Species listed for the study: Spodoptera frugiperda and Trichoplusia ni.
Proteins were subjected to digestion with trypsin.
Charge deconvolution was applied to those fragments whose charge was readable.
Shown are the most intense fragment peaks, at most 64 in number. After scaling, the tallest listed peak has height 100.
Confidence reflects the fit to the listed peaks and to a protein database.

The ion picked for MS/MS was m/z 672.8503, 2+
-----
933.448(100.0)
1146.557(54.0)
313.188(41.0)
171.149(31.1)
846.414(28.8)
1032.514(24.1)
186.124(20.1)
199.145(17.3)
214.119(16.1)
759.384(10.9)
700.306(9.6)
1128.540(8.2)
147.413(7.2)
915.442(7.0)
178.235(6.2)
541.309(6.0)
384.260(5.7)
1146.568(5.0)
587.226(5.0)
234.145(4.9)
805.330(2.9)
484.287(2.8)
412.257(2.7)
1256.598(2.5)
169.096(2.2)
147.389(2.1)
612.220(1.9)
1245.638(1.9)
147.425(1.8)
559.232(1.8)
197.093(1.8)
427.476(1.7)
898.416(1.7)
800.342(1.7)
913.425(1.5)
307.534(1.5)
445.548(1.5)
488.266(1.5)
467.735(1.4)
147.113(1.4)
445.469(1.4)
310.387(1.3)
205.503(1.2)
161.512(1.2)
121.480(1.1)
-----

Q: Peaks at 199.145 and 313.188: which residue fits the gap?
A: The match is asparagine (N): gap 114.043, residue mass 114.043.

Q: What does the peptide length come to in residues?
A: Its length is 13 residues.

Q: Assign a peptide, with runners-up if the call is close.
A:
1) VVNVSSSMGHLSK - 99%

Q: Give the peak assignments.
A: y9 933.448 | y11 1146.557 | b3 313.188 | a2 171.149 | y8 846.414 | y10 1032.514 | internal VN-CO 186.124 | b2 199.145 | internal VN 214.119 | y7 759.384 | y11-H2O 1128.540 | y9-H2O 915.442 | y5 541.309 | a4 384.260 | y2 234.145 | y4 484.287 | b4 412.257 | y12 1245.638 | y1 147.113

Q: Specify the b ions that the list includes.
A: b2, b3 and b4.

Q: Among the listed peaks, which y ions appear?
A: y1, y2, y4, y5, y7, y8, y9, y10, y11 and y12.

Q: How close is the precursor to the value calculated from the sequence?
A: The calculated m/z comes out at 672.8506, for an error of -0.5 ppm.

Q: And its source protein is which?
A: carbonyl reductase (NADPH) (LOC113497936, A0A7E5VYY2, Trichoplusia ni), residues 133 to 145.